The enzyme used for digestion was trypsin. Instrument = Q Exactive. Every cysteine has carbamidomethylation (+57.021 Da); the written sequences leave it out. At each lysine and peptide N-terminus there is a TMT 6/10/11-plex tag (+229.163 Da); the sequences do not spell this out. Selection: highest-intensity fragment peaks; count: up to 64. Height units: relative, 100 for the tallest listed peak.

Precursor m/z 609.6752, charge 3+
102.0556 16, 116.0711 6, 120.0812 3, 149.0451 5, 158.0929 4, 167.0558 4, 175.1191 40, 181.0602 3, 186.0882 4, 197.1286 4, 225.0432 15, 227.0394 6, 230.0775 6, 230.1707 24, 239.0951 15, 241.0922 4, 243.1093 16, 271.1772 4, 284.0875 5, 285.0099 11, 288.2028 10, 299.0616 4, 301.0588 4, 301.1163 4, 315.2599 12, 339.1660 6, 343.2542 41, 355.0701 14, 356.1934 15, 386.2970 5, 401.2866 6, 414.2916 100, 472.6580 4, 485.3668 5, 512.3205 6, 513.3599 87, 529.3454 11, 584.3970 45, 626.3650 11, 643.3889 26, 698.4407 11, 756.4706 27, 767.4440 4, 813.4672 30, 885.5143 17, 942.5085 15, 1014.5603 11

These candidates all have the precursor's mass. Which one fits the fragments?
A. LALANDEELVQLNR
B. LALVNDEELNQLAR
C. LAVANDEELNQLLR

LAVANDEELNQLLR, option C. Matching b and y ions: 3 for A, 3 for B and 15 for C.

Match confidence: almost certain
Peak annotations: 175.12: y1, 288.20: y2, 401.29: y3, 529.35: y4, 643.39: y5, 756.47: y6, 885.51: y7, 1014.56: y8, 343.25: b1, 414.29: b2, 513.36: b3, 584.40: b4, 698.44: b5, 813.47: b6, 942.51: b7, 158.09: y1-NH3, 271.18: y2-NH3, 512.32: y4-NH3, 626.37: y5-NH3, 315.26: a1, 386.30: a2, 485.37: a3, 186.09: internal-AN, 230.08: internal-ND, 243.11: internal-NQ, 301.12: internal-AND, 356.19: internal-LNQ, 102.06: imm E, 230.17: whole tag